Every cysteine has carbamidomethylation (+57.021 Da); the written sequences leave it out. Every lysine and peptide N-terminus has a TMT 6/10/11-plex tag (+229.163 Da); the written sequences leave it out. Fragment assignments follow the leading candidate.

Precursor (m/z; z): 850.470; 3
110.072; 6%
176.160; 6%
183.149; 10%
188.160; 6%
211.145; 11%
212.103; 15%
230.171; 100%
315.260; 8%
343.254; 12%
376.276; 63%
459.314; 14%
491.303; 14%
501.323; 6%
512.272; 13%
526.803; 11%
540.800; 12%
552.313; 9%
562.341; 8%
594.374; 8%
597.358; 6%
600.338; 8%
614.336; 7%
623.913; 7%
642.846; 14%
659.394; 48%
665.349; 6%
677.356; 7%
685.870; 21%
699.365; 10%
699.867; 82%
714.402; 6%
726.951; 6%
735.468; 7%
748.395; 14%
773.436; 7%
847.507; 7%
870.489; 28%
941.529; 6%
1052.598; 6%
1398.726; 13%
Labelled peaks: y1 +K (376.276), y2 +D (491.303), y3 +A (562.341), y4 +P (659.394), y5 +N (773.436), y6 +P (870.489), y7 +A (941.529), b5^2+ (540.800), b6^2+ +F (614.336), b7^2+ +G (642.846), b8 +N (1398.726), b8^2+ (699.867), b9^2+ +P (748.395), internal-PL-CO (183.149), internal-PL (211.145), internal-NP (212.103), whole tag (230.171)
Proposed sequence: CKEGFFGNPLAPNPADK
Probability correct: 0.99
Modified residues: only the fixed ones; Theoretical neutral mass: 2548.3717 Da; Backbone bonds with an ion: 12 of 16; Protein match: Laminin subunit gamma-1 (Lamc1, P02468); Protein positions: 862-878

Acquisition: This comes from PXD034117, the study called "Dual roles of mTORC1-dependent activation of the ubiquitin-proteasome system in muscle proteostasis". The sample analysed here came from Mus musculus. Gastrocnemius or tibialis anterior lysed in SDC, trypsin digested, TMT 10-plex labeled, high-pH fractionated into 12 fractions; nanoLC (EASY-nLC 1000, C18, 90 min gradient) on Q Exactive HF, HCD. Experimental condition: material: skeletal muscle. The digesting enzyme was trypsin. Instrument used: Q Exactive HF.